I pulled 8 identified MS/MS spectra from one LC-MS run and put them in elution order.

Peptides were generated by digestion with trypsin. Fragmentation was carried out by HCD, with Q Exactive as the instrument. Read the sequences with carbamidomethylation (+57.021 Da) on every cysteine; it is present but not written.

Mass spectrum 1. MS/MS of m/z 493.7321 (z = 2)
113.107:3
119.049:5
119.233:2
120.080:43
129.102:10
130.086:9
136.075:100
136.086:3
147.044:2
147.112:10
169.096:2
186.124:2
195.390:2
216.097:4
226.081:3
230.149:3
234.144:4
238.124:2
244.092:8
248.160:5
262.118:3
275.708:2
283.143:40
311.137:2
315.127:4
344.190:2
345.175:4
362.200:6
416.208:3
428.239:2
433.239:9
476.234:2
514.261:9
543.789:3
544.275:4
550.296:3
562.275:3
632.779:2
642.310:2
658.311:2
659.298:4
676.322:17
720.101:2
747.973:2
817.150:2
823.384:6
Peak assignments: y1+ 147.112 | y2+ 248.160 | y3+ 362.200 | y4+ 433.239 | y5+ 562.275 | y6+ 676.322 | y7+ 823.384 | b2+ 311.137 | y1-H2O+ 129.102 | y1-NH3+ 130.086 | y2-H2O+ 230.149 | y3-H2O+ 344.190 | y3-NH3+ 345.175 | y4-NH3+ 416.208 | y5-H2O+ 544.275 | y6-H2O+ 658.311 | y6-NH3+ 659.298 | a2+ 283.143 | int NT 216.097 | int NE-H2O 226.081 | int NE 244.092 | int FN 262.118 | int NEA 315.127 | F immonium 120.080 | Y immonium 136.075
Candidate: YFNEANTK (confidence 99%)

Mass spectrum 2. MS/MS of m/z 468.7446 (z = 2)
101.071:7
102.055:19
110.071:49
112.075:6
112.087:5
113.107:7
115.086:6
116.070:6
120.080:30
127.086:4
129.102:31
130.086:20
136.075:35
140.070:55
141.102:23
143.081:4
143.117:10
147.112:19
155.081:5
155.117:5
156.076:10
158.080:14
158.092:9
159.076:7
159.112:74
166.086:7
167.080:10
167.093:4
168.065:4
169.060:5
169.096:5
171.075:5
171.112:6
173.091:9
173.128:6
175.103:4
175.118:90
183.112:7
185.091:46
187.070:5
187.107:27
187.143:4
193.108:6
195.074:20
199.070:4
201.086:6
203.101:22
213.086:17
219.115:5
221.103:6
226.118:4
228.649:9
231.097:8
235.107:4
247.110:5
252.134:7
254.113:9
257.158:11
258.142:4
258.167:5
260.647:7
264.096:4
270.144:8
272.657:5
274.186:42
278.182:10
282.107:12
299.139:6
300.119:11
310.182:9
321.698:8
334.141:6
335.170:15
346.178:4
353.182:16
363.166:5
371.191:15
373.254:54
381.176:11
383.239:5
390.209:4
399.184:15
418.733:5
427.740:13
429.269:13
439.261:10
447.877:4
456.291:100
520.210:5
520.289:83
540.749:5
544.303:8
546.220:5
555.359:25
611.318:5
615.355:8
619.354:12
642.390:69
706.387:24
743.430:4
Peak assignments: y1+ 175.118 | y2+ 274.186 | y3+ 373.254 | y4+ 520.289 | y4++ 260.647 | y5+ 619.354 | y5++ 310.182 | y6+ 706.387 | b2+ 231.097 | y1-NH3+ 158.092 | y2-NH3+ 257.158 | y4-CH4SO+ 456.291 | y4-CH4SO++ 228.649 | y4-NH3++ 252.134 | y5-CH4SO+ 555.359 | y5-CH4SO++ 278.182 | y6-CH4SO+ 642.390 | b2-H2O+ 213.086 | b3-H2O+ 300.119 | b4-H2O+ 399.184 | b5-H2O+ 546.220 | a1+ 102.055 | a2+ 203.101 | int SVM(+15.99) 334.141 | int VM(+15.99)V 346.178 | R-NH3 immonium 112.087
Candidate: ETSVM(+15.99)VVR (confidence 99%)

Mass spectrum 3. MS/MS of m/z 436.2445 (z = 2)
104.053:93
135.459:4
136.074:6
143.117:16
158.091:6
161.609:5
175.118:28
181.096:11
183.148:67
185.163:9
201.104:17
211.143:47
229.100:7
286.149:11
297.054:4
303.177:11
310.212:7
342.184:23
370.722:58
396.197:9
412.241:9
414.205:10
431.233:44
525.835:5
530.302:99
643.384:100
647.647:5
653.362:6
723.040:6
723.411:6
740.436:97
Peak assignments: y1+ 175.118 | y2+ 303.177 | y3+ 431.233 | y4+ 530.302 | y5+ 643.384 | y6+ 740.436 | y6++ 370.722 | b2+ 229.100 | b3+ 342.184 | y1-NH3+ 158.091 | y2-NH3+ 286.149 | y3-NH3+ 414.205 | y6-NH3+ 723.411 | a2+ 201.104 | int PL-CO 183.148 | int PL 211.143 | int PLV 310.212 | M immonium 104.053
Candidate: MPLVQQR (confidence 99%)

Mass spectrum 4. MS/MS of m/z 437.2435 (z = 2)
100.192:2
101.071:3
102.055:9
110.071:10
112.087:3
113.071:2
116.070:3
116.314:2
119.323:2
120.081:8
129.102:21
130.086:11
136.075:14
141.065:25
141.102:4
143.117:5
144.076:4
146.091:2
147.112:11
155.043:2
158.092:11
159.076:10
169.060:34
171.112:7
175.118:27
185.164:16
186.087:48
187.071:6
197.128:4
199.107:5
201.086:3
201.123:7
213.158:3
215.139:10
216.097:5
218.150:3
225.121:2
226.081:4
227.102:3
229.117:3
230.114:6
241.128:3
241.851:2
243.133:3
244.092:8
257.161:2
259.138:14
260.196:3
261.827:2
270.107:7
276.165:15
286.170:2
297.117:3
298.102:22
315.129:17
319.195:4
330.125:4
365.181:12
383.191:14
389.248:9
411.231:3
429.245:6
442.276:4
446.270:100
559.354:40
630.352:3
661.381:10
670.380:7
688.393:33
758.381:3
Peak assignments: y1+ 175.118 | y2+ 276.165 | y3+ 389.248 | y4+ 446.270 | y5+ 559.354 | y6+ 688.393 | b2+ 186.087 | b3+ 315.129 | y2-NH3+ 259.138 | y4-NH3+ 429.245 | y6-H2O+ 670.380 | b2-NH3+ 169.060 | b3-H2O+ 297.117 | b3-NH3+ 298.102 | a2+ 158.092 | int LG-CO 143.117 | int LG 171.112 | int LT-H2O 197.128 | int LT 215.139 | int NE-CO 216.097 | int EL-H2O 225.121 | int NE-H2O 226.081 | int EL 243.133 | int NE 244.092 | E immonium 102.055 | R-NH3 immonium 112.087
Candidate: ANELGLTR (confidence 99%)

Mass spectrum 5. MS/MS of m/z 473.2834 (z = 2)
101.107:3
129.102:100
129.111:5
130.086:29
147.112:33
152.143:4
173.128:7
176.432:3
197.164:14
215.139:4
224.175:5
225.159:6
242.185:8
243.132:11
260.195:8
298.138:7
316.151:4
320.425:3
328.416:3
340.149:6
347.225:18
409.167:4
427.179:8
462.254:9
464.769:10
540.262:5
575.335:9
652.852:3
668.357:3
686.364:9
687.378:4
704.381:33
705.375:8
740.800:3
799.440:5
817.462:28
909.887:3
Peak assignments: y1+ 147.112 | y2+ 260.195 | y3+ 347.225 | y4+ 462.254 | y5+ 575.335 | y6+ 704.381 | y7+ 817.462 | b2+ 242.185 | b6+ 686.364 | b7+ 799.440 | y1-H2O+ 129.102 | y1-NH3+ 130.086 | b2-H2O+ 224.175 | b2-NH3+ 225.159 | b6-H2O+ 668.357 | a1+ 101.107 | parent-NH3++ 464.769 | int LE-CO 215.139 | int LE 243.132 | int IDS-H2O 298.138 | int IDS 316.151
Candidate: KLEIDSLK (confidence 99%)

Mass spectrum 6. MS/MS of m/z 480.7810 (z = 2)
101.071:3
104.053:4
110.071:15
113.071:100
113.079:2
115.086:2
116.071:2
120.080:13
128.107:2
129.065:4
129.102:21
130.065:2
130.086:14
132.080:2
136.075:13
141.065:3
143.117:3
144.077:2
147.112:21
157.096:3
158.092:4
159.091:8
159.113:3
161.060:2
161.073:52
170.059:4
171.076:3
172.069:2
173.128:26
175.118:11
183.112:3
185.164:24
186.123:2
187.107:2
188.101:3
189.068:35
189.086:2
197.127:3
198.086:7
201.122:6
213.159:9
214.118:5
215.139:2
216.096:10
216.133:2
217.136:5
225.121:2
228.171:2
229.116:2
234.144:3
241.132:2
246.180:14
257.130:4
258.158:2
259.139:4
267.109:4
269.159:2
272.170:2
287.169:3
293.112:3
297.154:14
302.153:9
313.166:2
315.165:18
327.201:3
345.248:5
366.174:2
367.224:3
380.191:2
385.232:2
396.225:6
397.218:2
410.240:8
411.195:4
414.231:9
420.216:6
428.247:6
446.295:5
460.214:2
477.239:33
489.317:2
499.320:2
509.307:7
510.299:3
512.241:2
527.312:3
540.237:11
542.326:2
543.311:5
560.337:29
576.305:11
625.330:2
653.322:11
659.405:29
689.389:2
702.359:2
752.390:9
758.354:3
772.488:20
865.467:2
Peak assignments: y1+ 147.112 | y2+ 246.180 | y3+ 345.248 | y4+ 446.295 | y5+ 560.337 | y6+ 659.405 | y7+ 772.488 | b2+ 189.068 | b3+ 302.153 | y1-H2O+ 129.102 | y1-NH3+ 130.086 | y2-H2O+ 228.171 | y4-NH3++ 215.139 | y5-H2O+ 542.326 | y5-NH3+ 543.311 | a2+ 161.073 | int VNT-H2O 297.154 | int VNT 315.165 | int LVN 327.201 | int VNTV 414.231 | int LVNT 428.247 | M immonium 104.053
Candidate: GMLVNTVVK (confidence 99%)

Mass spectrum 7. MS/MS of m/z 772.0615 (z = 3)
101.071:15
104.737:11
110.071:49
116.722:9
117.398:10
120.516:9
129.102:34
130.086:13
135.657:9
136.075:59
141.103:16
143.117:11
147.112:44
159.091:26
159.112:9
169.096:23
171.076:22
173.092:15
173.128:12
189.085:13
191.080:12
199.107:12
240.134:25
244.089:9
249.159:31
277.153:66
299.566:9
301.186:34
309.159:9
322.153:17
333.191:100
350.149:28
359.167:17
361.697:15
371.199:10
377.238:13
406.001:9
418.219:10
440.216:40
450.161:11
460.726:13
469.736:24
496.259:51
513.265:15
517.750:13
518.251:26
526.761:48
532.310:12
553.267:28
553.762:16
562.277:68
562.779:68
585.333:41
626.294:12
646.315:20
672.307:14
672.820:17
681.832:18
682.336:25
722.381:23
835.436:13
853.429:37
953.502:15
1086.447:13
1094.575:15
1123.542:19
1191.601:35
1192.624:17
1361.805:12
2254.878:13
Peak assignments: y1+ 147.112 | y3++ 159.112 | y5+ 532.310 | y8+ 853.429 | y11+ 1094.575 | b3+ 359.167 | b5+ 585.333 | b6+ 722.381 | b6++ 361.697 | b8++ 469.736 | b9++ 526.761 | b10+ 1123.542 | b10++ 562.277 | b12++ 646.315 | b13++ 681.832 | y1-H2O+ 129.102 | y1-NH3+ 130.086 | y8-H2O+ 835.436 | y8-H2O++ 418.219 | b8-H2O++ 460.726 | b9-H2O++ 517.750 | b9-NH3++ 518.251 | b10-H2O++ 553.267 | b10-NH3++ 553.762 | b13-H2O++ 672.820 | int APA 240.134 | Q immonium 101.071 | H immonium 110.071 | Y immonium 136.075 | b10++ M+1 562.779 | b13++ M+1 682.336
Candidate: SRDIIHTDNAPAAVGTYSQAVK (confidence 99%)

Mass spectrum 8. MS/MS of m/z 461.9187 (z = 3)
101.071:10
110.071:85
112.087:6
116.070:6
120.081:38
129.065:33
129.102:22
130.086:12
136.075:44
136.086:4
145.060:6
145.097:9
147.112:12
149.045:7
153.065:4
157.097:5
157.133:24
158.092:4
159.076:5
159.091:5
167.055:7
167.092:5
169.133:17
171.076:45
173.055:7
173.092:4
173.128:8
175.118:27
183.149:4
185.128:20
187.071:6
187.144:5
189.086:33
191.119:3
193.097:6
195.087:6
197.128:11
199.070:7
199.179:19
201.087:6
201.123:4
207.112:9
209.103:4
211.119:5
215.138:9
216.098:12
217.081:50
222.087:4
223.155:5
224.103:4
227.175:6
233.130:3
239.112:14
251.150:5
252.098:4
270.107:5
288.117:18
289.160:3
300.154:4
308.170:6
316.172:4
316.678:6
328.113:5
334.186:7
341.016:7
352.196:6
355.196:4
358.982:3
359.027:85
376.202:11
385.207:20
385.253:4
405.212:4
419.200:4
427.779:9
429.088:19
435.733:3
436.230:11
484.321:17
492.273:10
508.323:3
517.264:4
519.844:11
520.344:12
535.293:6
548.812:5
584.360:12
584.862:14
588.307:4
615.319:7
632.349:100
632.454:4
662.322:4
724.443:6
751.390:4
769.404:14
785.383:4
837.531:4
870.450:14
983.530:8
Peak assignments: y1+ 175.118 | y2+ 289.160 | y3+ 436.230 | y4+ 535.293 | y5+ 632.349 | y5++ 316.678 | y6+ 769.404 | y6++ 385.207 | y7+ 870.450 | y7++ 435.733 | y8+ 983.530 | y8++ 492.273 | y9++ 548.812 | b2+ 217.081 | b3+ 288.117 | y1-NH3+ 158.092 | y3-NH3+ 419.200 | y5-NH3+ 615.319 | y5-NH3++ 308.170 | b2-H2O+ 199.070 | b3-H2O+ 270.107 | a2+ 189.086 | int DAI 300.154 | int HPV 334.186 | int LTH 352.196 | H immonium 110.071 | R-NH3 immonium 112.087 | F immonium 120.081
Candidate: TDAILTHPVFNR (confidence 99%)